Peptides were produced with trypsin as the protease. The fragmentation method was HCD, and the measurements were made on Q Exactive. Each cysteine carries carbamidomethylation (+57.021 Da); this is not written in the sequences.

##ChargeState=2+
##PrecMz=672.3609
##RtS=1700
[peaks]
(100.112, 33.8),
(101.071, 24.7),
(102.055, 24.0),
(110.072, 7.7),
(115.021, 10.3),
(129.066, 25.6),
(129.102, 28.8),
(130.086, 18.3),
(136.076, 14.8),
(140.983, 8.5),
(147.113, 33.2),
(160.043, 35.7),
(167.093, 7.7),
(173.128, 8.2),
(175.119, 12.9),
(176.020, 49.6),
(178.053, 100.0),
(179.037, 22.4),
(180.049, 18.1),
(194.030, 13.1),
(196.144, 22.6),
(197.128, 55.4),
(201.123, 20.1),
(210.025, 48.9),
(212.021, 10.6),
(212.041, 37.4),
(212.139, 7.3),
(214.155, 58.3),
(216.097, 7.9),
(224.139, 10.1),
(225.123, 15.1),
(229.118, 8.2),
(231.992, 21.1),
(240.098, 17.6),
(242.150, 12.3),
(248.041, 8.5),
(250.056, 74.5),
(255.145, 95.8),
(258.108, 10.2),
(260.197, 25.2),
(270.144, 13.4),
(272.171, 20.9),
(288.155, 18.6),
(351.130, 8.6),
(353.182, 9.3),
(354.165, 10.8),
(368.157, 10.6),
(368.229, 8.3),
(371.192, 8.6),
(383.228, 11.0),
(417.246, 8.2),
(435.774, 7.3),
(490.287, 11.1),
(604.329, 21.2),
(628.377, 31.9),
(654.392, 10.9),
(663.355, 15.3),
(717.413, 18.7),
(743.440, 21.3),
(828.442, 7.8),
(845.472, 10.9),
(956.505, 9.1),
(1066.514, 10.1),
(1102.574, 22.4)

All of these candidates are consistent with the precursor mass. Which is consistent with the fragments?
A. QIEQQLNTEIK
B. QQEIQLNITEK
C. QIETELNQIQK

It's A: QIEQQLNTEIK. Series b and y, matched ions: 9 for A, 5 for B and 5 for C.

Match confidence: firm, 99%
Interpreted peaks: {"a1+": 101.071, "immonium E": 102.055, "y1-H2O+": 129.102, "y1-NH3+": 130.086, "y1+": 147.113, "a2+": 214.155, "b2-H2O+": 224.139, "b2-NH3+": 225.123, "b2+": 242.150, "y2+": 260.197, "b3-H2O+": 353.182, "b3-NH3+": 354.165, "b3+": 371.192, "y4+": 490.287, "y5+": 604.329, "p-H2O++": 663.355, "y6+": 717.413, "y7-NH3+": 828.442, "y7+": 845.472, "y8-NH3+": 956.505, "b9-H2O+": 1066.514, "y9+": 1102.574}